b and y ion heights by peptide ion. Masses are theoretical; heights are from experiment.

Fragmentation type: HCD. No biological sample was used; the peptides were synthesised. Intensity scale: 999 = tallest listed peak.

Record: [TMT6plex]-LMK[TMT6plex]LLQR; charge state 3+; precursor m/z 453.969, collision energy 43
175.119 (849) (y(1)), 303.178 (100) (y(2)), 343.254 (290) (b(1)), 416.280 (999) (b(3)^2), 443.805 (30) (y(5)^2)
472.822 (589) (b(4)^2), 474.295 (180) (b(2)), 509.326 (170) (y(6)^2), 529.364 (270) (b(5)^2), 593.393 (110) (b(6)^2)
1017.644 (20) (y(6))

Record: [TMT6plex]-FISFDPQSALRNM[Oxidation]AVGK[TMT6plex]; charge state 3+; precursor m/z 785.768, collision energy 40
376.276 (111) (y(1)), 377.239 (575) (b(1)), 433.297 (282) (y(2)), 490.323 (242) (b(2)), 532.366 (131) (y(3))
577.355 (182) (b(3)), 603.403 (161) (y(4)), 710.401 (10) (y(11)^2), 724.423 (81) (b(4)), 746.411 (30) (b(11)^2)
758.927 (71) (y(12)^2), 839.450 (999) (b(5)), 864.481 (10) (y(6)), 936.503 (20) (b(6)), 1064.561 (30) (b(7))
1151.593 (20) (b(8)), 1222.631 (20) (b(9)), 1335.715 (10) (b(10)), 1979.058 (10) (y(16)), 1980.021 (10) (b(16))

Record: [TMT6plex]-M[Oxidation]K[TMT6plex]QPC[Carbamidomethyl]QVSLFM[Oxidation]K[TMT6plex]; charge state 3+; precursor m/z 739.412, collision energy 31
335.693 (210) (y(3)^2), 376.276 (490) (y(1)), 377.206 (80) (b(1)), 431.765 (549) (b(3)^2), 435.751 (50) (y(5)^2)
523.311 (370) (y(2)), 560.306 (280) (b(5)^2), 624.336 (979) (b(6)^2), 670.380 (500) (y(3)), 673.870 (999) (b(7)^2)
677.857 (110) (y(9)^2), 717.386 (839) (b(8)^2), 773.928 (519) (b(9)^2), 783.464 (290) (y(4)), 847.462 (310) (b(10)^2)
862.522 (220) (b(3)), 870.496 (679) (y(5)), 920.515 (250) (y(11)^2), 969.564 (290) (y(6)), 1097.623 (120) (y(7))
1247.664 (90) (b(6)), 1257.653 (60) (y(8)), 1354.706 (200) (y(9)), 1433.765 (60) (b(8))

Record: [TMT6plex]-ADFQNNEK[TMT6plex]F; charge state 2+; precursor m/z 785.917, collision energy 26
301.207 (200) (b(1)), 416.234 (759) (b(2)), 523.344 (350) (y(2)), 563.303 (130) (b(3)), 652.387 (90) (y(3))
691.361 (190) (b(4)), 703.377 (999) (b(8)^2), 766.430 (170) (y(4)), 805.404 (150) (b(5)), 880.473 (240) (y(5))
919.447 (80) (b(6)), 1008.531 (200) (y(6)), 1048.490 (300) (b(7)), 1155.600 (739) (y(7)), 1270.627 (270) (y(8))

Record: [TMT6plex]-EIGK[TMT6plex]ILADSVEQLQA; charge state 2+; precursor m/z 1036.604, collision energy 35
218.114 (90) (y(2)), 359.213 (220) (b(1)), 472.297 (100) (b(2)), 529.318 (30) (b(3)), 592.394 (170) (b(7)^2)
649.908 (999) (b(8)^2), 693.424 (559) (b(9)^2), 742.958 (290) (b(10)^2), 807.479 (649) (b(11)^2), 857.501 (130) (y(14)^2)
871.509 (490) (b(12)^2), 886.576 (150) (b(4)), 928.051 (40) (b(13)^2), 992.080 (30) (b(14)^2), 999.660 (110) (b(5))
1112.744 (100) (b(6)), 1183.781 (40) (b(7)), 1298.808 (120) (b(8)), 1385.840 (50) (b(9)), 1484.909 (30) (b(10))
1613.951 (20) (b(11))

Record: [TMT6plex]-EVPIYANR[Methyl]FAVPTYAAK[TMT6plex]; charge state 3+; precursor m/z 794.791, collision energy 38
359.213 (999) (b(1)), 376.276 (320) (y(1)), 440.260 (70) (y(6)^2), 447.313 (260) (y(2)), 458.281 (619) (b(2))
518.350 (170) (y(3)), 555.334 (70) (b(3)), 593.843 (50) (b(8)^2), 667.377 (30) (b(9)^2), 668.418 (190) (b(4))
681.413 (130) (y(4)), 702.896 (80) (b(10)^2), 752.430 (70) (b(11)^2), 776.446 (30) (y(12)^2), 782.461 (90) (y(5))
831.481 (110) (b(5)), 851.480 (30) (b(13)^2), 857.978 (20) (y(13)^2), 879.514 (589) (y(6)), 902.518 (80) (b(6))
963.046 (210) (y(15)^2), 968.530 (30) (b(15)^2), 978.582 (60) (y(7)), 1004.049 (20) (b(16)^2), 1012.580 (70) (y(16)^2)
1016.561 (80) (b(7)), 1049.619 (50) (y(8)), 1196.688 (30) (y(9))

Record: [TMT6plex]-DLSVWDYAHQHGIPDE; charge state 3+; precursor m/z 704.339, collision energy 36
148.060 (50) (y(1)), 263.087 (230) (y(2)), 345.197 (200) (b(1)), 360.140 (999) (y(3)), 458.281 (170) (b(2))
545.313 (200) (b(3)), 644.382 (280) (b(4)), 658.827 (140) (b(9)^2), 722.857 (290) (b(10)^2), 791.386 (140) (b(11)^2)
819.897 (649) (b(12)^2), 830.461 (50) (b(5)), 876.439 (110) (b(13)^2), 932.422 (10) (y(8)), 945.488 (290) (b(6))
1108.551 (70) (b(7)), 1179.588 (150) (b(8)), 1316.647 (40) (b(9)), 1444.706 (10) (b(10))

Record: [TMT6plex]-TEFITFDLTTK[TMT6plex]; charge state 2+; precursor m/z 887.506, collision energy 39
331.218 (360) (b(1)), 376.276 (669) (y(1)), 460.260 (999) (b(2)), 477.323 (500) (y(2)), 578.371 (410) (y(3))
607.329 (959) (b(3)), 691.455 (659) (y(4)), 720.413 (569) (b(4)), 806.482 (210) (y(5)), 821.461 (360) (b(5))
953.551 (200) (y(6)), 968.529 (90) (b(6)), 1054.598 (340) (y(7)), 1083.556 (569) (b(7)), 1167.682 (130) (y(8))
1196.640 (110) (b(8)), 1297.688 (70) (b(9)), 1314.751 (80) (y(9)), 1443.793 (50) (y(10))